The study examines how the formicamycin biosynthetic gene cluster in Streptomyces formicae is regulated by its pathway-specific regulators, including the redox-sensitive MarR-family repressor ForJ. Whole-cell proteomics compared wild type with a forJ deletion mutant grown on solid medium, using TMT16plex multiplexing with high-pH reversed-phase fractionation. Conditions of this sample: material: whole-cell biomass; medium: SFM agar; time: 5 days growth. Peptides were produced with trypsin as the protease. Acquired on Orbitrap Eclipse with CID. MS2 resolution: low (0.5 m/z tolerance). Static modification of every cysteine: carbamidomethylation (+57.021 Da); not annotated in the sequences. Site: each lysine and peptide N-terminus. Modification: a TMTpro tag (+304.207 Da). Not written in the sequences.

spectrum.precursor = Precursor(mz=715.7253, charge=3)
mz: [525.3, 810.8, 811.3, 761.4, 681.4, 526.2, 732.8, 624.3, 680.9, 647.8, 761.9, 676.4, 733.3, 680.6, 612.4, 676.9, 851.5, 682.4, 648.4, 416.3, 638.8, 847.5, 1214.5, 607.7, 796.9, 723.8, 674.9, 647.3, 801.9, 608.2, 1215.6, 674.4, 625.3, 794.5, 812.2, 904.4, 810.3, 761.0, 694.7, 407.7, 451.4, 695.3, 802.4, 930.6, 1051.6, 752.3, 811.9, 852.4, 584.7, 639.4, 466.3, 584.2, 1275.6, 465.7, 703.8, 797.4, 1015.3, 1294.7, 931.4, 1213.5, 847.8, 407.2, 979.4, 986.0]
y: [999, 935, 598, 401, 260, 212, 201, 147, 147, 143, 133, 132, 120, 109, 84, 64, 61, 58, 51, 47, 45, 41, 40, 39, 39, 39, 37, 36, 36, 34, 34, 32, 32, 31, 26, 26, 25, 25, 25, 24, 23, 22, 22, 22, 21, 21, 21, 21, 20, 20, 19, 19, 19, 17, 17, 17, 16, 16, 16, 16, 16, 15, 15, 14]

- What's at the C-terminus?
  Arginine, symbol R.

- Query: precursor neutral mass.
  Mass (neutral) 2144.154 Da, computed as (m/z − 1.00728) × 3.

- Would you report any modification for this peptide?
  None.

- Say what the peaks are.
  m/z 525.3: y5
m/z 526.2: y5 isotope
m/z 612.4: b10++ or y13-H2O++
m/z 624.3: y6
m/z 625.3: y6 isotope
m/z 638.8: b11-H2O++
m/z 647.3: b4
m/z 647.8: b11++
m/z 676.4: b12++
m/z 681.4: y7
m/z 682.4: y7 isotope
m/z 723.8: b13-H2O++
m/z 732.8: b13++
m/z 752.3: b14-H2O++
m/z 761.4: b14++
m/z 794.5: y8
m/z 801.9: b15-H2O++
m/z 810.8: b15++
m/z 847.5: b6
m/z 851.5: y9
m/z 852.4: y9 isotope
m/z 904.4: b7
m/z 1051.6: b8
m/z 1294.7: b11

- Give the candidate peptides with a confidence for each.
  {"ATGLAEGFDGAGIGVPGPVR": "high"}